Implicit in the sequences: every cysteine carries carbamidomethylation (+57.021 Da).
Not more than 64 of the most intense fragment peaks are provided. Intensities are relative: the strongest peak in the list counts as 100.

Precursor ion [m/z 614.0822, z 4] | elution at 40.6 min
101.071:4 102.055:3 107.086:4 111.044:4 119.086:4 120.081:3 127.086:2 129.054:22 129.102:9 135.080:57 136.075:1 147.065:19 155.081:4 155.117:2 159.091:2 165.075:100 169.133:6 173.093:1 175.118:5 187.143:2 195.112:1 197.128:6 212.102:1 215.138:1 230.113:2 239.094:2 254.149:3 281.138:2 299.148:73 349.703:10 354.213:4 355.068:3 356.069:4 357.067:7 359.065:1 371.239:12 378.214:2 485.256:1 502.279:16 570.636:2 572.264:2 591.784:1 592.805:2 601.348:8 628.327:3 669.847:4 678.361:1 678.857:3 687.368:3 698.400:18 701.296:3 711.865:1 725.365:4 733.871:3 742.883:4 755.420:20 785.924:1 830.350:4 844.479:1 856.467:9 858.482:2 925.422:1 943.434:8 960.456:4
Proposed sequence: [Delta:H(2)C(2)]-KGDSSAEELKLATQLTGPVMPVR
Certainty: 0.80
Assigned peaks: 101.07 imm. Q, 102.06 imm. E, 155.08 b3-H2O²⁺, 155.12 b1, 175.12 y1, 195.11 b2-NH3, 254.15 internal GPV, 349.70 y6²⁺, 354.21 y3-NH3, 371.24 y3, 378.21 y7²⁺, 485.26 y4-NH3, 502.28 y4, 572.26 b6, 592.81 b11²⁺, 601.35 y5, 628.33 b12²⁺, 669.85 b13-H2O²⁺, 678.86 b13²⁺, 698.40 y6, 733.87 b14-H2O²⁺, 742.88 b14²⁺, 755.42 y7, 830.35 b8, 856.47 y8, 925.42 b9-H2O, 943.43 b9

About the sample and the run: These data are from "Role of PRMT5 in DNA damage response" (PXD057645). Material from Homo sapiens was analysed. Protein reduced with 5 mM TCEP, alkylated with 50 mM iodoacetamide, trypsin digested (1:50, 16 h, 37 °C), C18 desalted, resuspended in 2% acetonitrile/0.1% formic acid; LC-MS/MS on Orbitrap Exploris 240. The peptides come from proteins digested with trypsin. Mass spectrometer: Orbitrap Exploris 240. Fragmentation method: HCD.